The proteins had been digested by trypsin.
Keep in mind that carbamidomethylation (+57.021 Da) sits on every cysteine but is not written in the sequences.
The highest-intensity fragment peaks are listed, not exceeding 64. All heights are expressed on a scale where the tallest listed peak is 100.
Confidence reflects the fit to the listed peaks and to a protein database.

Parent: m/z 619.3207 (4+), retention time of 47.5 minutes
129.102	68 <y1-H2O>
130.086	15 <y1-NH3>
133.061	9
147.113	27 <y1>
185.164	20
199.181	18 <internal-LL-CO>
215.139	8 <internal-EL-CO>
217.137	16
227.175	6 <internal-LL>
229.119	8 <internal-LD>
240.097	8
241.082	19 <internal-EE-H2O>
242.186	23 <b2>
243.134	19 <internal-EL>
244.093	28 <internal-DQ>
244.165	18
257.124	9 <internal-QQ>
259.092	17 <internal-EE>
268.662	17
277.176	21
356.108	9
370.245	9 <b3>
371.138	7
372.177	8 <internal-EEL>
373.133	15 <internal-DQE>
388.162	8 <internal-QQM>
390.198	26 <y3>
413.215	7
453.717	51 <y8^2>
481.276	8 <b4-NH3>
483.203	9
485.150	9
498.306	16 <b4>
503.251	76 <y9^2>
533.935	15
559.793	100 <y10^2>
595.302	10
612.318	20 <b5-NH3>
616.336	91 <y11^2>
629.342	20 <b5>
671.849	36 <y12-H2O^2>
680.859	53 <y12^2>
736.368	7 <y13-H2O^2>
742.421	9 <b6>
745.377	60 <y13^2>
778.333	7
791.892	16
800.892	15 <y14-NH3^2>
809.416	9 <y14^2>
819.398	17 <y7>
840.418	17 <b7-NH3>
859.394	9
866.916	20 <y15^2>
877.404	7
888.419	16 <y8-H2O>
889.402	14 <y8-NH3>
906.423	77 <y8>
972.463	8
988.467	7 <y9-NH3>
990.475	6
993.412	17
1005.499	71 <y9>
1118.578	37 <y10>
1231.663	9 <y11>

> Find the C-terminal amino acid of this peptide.
K = lysine.

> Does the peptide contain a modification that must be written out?
Modifications to report: none.

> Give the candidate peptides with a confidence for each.
LKQQMLDQEELLVSTRGDNEK
Assignment confidence: 99%

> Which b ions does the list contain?
b2, b3, b4, b5 and b6.

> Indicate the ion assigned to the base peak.
Peak m/z 559.793 -> y10^2: the last 10 residues (LVSTRGDNEK), charge 2+.